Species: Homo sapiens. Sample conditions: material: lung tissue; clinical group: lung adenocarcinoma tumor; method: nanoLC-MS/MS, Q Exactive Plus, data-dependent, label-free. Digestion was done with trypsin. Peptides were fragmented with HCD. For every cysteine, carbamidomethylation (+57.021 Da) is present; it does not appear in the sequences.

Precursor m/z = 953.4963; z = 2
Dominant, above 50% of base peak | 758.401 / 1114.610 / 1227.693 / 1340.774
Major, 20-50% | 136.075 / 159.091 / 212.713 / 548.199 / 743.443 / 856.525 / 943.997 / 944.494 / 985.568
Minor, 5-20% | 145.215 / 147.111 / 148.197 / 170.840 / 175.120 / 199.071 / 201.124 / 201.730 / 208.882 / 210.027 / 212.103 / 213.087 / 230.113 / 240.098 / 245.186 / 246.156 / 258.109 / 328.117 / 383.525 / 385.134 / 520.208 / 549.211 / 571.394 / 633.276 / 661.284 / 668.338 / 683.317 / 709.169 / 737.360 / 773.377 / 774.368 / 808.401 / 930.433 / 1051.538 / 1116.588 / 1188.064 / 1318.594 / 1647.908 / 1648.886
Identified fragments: 136.08 immonium Y; 175.12 y1; 230.11 a2; 240.10 b2-H2O; 246.16 y2; 258.11 b2; 328.12 b3-NH3; 385.13 b4-NH3; 548.20 b5-NH3; 571.39 y5; 661.28 b6-NH3; 743.44 y7; 773.38 b7-H2O; 774.37 b7-NH3; 856.53 y8; 944.00 precursor-H2O^2; 944.49 precursor-NH3^2; 985.57 y9; 1114.61 y10; 1227.69 y11; 1340.77 y12; 1647.91 y15
Candidate: QESGYLIEEIGDVLLAR via the M+1 peak (confidence 90%)
Modifications: none; Calculated mass: 1903.9891 Da; Share of listed intensity explained: 65%; Bonds covered: 10 of 16; Observed mass: 1904.978 Da (M+1 peak); Residues whose order the peaks leave open: Q1-E2, S3-Y5, G11-D12, V13-L15